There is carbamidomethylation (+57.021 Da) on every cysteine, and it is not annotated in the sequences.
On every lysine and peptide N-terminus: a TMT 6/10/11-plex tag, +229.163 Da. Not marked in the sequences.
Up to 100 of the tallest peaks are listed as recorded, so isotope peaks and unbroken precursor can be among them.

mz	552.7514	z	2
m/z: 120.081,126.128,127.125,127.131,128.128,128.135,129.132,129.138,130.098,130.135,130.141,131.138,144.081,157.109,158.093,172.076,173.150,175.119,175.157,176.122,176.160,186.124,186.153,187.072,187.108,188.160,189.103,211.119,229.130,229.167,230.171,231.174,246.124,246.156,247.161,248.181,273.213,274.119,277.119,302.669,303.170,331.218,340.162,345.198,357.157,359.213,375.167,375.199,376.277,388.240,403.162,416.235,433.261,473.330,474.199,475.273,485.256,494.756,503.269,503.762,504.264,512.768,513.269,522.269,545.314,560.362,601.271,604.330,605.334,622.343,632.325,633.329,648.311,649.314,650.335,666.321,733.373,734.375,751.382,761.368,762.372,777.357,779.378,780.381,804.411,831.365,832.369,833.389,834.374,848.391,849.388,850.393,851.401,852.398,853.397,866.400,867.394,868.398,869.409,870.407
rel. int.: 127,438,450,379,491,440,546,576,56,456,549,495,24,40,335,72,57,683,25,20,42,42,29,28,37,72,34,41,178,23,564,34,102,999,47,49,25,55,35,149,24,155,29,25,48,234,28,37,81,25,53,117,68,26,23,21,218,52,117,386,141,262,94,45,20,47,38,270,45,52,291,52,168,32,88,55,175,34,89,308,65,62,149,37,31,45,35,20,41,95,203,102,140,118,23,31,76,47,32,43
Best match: EGS(+79.97)FEAR
Confidence: 99%
Theoretical neutral mass: 1103.4851 Da | Precursor mass error: +2.8 ppm | Share of listed intensity explained: 71% | Bond coverage: 6 of 6 | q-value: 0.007 | Source protein: 1-phosphatidylinositol 4,5-bisphosphate phosphodiesterase gamma-1 (Plcg1, Q62077) | Species: Mus musculus | Neutral mass: 1103.488 Da | Order not fixed by the main ion series: none
Peak annotations: y2 246.156, y1 175.119, tag reporter 129.138, tag ion 230.171, tag reporter 130.141, tag reporter 129.132, tag reporter 131.138, tag reporter 128.128, tag reporter 130.135, tag reporter 127.125, tag reporter 128.135, tag reporter 126.128, parent-H3PO4²⁺ 503.762, tag reporter 127.131, y1-NH3 158.093, b5-H3PO4 761.368, b4-H3PO4 632.325, b1 359.213, b3-H3PO4 485.256, y2-NH3 229.130, y6-H3PO4 648.311, a1 331.218, parent-H3PO4²⁺ iso1 504.264, immonium F 120.081, b2 416.235, b5-H3PO4 iso1 762.372, b4-H3PO4 iso1 633.329, y2 iso1 247.161, y4 522.269, y1-H2O 157.109, y3 375.199, int(FE) 277.119, tag ion iso1 231.174, y6-H3PO4 iso1 649.314, a2 388.240, y1 iso1 176.122

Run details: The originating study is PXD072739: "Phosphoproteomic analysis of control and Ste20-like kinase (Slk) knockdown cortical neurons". The sample is from Mus musculus. Sample conditions: material: cultured cortical neurons; time: 14-15 days in vitro; medium: Basal Medium Eagle with B-27, FBS, glucose, L-glutamine; extract: phosphopeptide enrichment; mixed conditions: control vector (channels 126-128C) and Slk knockdown shRNA (channels 129N-131). Peptides were generated by digestion with trypsin. The mass spectrometer used was Q Exactive, with HCD as the fragmentation method.